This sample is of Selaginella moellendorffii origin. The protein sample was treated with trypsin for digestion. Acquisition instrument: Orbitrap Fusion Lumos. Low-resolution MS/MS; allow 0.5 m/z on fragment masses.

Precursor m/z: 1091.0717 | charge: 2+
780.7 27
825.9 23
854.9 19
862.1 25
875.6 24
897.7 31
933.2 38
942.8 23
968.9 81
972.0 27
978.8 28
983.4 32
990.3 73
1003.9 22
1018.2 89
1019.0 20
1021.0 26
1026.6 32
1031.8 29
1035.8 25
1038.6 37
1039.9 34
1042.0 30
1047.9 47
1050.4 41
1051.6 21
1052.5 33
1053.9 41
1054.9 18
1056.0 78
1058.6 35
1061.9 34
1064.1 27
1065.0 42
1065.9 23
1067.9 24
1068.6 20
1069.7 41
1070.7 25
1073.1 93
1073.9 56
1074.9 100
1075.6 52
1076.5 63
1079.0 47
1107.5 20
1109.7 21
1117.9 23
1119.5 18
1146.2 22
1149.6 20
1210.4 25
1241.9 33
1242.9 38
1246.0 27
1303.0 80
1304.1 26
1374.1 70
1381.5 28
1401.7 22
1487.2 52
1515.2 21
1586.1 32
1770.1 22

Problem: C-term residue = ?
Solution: K (lysine).

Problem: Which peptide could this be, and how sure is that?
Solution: SDTEVYIAGHNTLLAHAAAVK 99%

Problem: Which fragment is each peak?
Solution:
  780.7 y8 or a7
  825.9 y16++
  968.9 b19++
  990.3 y19++
  1047.9 y20++
  1246.0 y12
  1303.0 y13
  1304.1 y13 iso1
  1374.1 y14
  1487.2 y15
  1515.2 b14
  1586.1 b15

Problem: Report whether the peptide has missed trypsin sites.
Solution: No missed sites.

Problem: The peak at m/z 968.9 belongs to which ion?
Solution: You are looking at b19++ at m/z 968.9, which corresponds to the first 19 residues (SDTEVYIAGHNTLLAHAAA), charge 2+.